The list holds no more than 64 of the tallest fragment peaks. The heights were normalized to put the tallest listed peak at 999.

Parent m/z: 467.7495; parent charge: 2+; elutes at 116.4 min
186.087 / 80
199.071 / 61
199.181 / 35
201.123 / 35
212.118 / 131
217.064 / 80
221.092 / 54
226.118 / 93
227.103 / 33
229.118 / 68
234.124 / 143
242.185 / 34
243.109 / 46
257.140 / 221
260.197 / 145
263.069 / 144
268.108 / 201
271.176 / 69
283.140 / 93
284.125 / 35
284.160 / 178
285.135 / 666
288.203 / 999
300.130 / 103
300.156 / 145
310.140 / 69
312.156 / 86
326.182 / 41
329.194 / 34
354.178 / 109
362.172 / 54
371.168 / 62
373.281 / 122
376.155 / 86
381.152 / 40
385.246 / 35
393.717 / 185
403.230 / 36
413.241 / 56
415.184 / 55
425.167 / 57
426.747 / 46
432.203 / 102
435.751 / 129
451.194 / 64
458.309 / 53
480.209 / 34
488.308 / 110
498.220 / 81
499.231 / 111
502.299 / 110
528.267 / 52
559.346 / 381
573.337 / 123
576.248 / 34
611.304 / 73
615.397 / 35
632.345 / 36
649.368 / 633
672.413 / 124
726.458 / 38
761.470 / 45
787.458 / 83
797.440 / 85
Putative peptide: M(+15.99)DIADLLK
P(correct): 99%
PTMs: oxidation on M1
Chemical formula: C40H71N9O14S
Calculated mass: 933.4841 Da
Precursor error: +0.4 ppm
Share of listed intensity explained: 20%
Species: Chlorobaculum tepidum
Ion assignments: y2 260.197 | y3 373.281 | y4 488.308 | y5 559.346 | y7 787.458 | b2 263.069 | b3 376.155 | y2-H2O 242.185 | b2-CH4SO 199.071 | b3-CH4SO 312.156 | b5-CH4SO 498.220 | b6-CH4SO 611.304 | precursor-CH4SO^2+ 435.751

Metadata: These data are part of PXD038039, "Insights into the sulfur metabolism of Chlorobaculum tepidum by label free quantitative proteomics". This one is from Chlorobaculum tepidum TLS. Conditions of this sample: material: whole cell lysate; time: 20 hours post incubation. The enzyme used for digestion was trypsin. MS/MS fragmentation: HCD.